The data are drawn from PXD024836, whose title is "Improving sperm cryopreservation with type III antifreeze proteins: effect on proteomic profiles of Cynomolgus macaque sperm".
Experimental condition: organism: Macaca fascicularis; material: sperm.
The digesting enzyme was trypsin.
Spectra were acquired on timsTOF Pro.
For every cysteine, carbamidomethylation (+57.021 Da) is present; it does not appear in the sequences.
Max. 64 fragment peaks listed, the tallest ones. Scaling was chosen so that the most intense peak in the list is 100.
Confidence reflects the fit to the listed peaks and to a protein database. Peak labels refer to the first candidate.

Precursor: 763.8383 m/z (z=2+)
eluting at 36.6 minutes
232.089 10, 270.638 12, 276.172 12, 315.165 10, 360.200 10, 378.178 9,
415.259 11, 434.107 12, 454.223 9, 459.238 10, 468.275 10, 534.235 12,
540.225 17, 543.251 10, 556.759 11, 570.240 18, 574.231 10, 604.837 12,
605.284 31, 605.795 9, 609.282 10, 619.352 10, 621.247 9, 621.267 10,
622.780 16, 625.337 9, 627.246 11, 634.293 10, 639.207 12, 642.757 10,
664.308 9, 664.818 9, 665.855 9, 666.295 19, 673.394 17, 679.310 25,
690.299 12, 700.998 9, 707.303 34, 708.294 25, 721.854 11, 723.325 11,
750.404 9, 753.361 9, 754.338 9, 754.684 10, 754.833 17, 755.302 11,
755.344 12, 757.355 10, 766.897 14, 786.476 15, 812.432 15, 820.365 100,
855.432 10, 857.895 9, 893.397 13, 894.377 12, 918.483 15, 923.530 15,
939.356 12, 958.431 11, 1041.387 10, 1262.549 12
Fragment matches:
543.251,y10 2+
570.240,b7
666.295,y5
679.310,a8
707.303,b8
723.325,y6
754.833,precursor-H2O 2+
820.365,y7
958.431,b11
Candidate peptides: {"GPESAGAHPGPACYR": "70%"}